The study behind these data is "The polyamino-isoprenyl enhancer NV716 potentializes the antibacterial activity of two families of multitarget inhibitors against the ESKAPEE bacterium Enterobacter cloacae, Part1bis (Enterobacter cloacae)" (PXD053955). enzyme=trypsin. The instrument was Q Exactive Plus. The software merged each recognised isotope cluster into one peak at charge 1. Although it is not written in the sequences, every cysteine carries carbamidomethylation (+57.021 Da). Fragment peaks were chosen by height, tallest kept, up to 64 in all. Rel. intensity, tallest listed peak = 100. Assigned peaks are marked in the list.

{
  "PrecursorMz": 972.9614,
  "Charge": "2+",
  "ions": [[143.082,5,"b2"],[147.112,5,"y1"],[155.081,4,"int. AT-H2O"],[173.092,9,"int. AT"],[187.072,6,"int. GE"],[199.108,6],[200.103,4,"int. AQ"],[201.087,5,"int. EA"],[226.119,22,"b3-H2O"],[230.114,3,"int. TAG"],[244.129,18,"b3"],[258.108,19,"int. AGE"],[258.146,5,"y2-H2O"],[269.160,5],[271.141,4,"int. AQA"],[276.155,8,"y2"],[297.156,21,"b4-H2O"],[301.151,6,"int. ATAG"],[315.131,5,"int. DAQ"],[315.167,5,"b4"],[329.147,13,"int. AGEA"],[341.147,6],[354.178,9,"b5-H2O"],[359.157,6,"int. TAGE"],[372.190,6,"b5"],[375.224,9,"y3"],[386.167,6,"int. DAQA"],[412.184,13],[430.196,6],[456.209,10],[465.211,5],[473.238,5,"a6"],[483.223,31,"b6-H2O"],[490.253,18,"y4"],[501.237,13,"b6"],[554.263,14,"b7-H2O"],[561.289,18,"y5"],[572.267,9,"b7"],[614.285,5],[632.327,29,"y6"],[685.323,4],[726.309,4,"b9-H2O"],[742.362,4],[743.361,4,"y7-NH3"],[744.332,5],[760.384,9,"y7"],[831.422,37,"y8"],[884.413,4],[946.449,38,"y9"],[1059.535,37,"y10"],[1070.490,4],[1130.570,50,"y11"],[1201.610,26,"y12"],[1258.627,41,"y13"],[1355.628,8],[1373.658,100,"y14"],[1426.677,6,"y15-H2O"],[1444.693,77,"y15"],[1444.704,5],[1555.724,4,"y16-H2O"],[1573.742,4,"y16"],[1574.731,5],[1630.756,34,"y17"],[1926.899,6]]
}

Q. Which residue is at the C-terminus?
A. K, that is, lysine.

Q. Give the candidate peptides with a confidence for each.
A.
- AATAGEAN(+0.98)GAALDAQAADVEK (99%)

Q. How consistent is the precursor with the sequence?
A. theoretical_mz=972.9609; error=+0.5 ppm.

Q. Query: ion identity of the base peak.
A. m/z 1373.658 represents y14, namely the last 14 residues (NGAALDAQAADVEK), charge 1+.

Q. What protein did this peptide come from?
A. Fumarate reductase flavoprotein subunit (frdA, A0A7H8U9Y7), residues 415 to 435.